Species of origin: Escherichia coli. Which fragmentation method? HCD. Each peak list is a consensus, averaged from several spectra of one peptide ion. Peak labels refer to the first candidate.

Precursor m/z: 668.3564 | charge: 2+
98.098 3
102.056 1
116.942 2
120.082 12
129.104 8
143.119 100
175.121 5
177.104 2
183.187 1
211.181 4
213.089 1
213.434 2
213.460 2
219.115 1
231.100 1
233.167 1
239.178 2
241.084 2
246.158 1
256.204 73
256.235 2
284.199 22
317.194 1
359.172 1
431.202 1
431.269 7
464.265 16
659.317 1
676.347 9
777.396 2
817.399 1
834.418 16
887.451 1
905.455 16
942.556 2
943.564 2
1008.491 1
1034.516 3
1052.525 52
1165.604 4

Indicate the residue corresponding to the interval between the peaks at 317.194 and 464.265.
For a gap of 147.071, the match is phenylalanine (F), with residue mass 147.068.

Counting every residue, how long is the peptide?
A total of 12 residues.

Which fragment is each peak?
120.082: imm(F); 143.119: a1; 175.121: y1; 213.089: PD internal; 219.115: FA internal; 246.158: y2; 256.204: a2; 284.199: b2; 317.194: y3; 431.202: PDFA internal; 431.269: b3; 464.265: y4; 659.317: y6-NH3; 676.347: y6; 777.396: y7; 817.399: y8-NH3; 834.418: y8; 887.451: y9-H2O; 905.455: y9; 1034.516: y10-H2O; 1052.525: y10; 1165.604: y11

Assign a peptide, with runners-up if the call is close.
[Carbamidomethyl]-IIFAGTPDFAAR
Certainty: very strong

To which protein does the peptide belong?
Methionyl-tRNA formyltransferase (fmt, P23882), residues 7 to 18.

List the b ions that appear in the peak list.
b2 and b3.